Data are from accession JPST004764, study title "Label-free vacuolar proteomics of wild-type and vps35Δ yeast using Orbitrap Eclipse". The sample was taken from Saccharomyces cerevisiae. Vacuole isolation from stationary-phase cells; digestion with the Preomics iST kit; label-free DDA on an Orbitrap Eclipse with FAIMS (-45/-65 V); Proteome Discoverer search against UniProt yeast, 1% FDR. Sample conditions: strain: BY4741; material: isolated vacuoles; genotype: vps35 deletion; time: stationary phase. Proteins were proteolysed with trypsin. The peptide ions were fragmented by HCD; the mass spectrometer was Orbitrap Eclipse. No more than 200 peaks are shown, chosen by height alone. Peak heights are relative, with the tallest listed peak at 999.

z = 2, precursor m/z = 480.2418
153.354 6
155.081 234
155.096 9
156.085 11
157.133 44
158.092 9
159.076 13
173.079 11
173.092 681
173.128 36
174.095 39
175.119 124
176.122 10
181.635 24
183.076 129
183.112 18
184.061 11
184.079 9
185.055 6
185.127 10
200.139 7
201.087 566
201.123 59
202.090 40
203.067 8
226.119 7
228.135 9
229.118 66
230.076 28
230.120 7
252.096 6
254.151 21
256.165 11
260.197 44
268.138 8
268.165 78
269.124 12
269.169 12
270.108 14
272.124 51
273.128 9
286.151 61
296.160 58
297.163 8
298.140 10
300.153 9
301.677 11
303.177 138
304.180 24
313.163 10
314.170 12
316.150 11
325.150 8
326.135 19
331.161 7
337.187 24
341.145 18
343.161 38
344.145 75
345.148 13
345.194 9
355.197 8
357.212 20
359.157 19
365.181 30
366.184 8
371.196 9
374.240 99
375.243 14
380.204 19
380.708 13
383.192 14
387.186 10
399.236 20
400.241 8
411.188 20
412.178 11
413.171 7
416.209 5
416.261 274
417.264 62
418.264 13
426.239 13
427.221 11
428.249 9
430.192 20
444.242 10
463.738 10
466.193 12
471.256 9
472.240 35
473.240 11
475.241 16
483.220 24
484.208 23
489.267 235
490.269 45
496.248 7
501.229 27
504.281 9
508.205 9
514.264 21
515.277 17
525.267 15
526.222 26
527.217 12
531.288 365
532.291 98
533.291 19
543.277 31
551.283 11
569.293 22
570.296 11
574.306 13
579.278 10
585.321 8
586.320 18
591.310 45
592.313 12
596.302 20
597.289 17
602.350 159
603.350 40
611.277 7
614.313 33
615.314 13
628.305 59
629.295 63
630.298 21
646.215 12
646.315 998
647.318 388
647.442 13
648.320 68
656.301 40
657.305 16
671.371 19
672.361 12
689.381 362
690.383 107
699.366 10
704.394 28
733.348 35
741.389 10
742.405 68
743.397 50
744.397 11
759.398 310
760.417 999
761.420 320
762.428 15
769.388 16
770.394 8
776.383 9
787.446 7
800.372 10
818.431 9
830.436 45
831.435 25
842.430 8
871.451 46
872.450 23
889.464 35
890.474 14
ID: EAIDDIQR (0.99)
PTMs: none; Backbone bonds with an ion: 7 of 7; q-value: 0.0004; Protein match: Phospholipid-transporting ATPase NEO1 (NEO1, P40527); Position in protein: 237-244
Explained peaks: 157.133: internal AI-CO; 158.092: y1-NH3; 173.092: a2; 174.095: a2 isotope; 175.119: y1; 176.122: y1 isotope; 183.076: b2-H2O; 184.079: b2-H2O isotope; 185.127: internal AI; 201.087: b2; 201.123: internal ID-CO; 202.090: b2 isotope; 229.118: internal ID; 230.120: internal ID isotope; 286.151: y2-NH3; 296.160: b3-H2O; 297.163: b3-H2O isotope; 300.153: internal AID; 303.177: y2; 304.180: y2 isotope; 314.170: b3; 344.145: internal IDD; 345.148: internal IDD isotope; 371.196: y6-H2O^2+; 380.204: y6^2+; 380.708: y6^2+ isotope; 399.236: y3-NH3; 400.241: y3-NH3 isotope; 411.188: b4-H2O; 416.261: y3; 417.264: y3 isotope; 418.264: y3 2nd isotope; 514.264: y4-NH3; 531.288: y4; 532.291: y4 isotope; 533.291: y4 2nd isotope; 628.305: y5-H2O; 646.315: y5; 647.318: y5 isotope; 648.320: y5 2nd isotope; 741.389: y6-H2O; 759.398: y6; 830.436: y7; 831.435: y7 isotope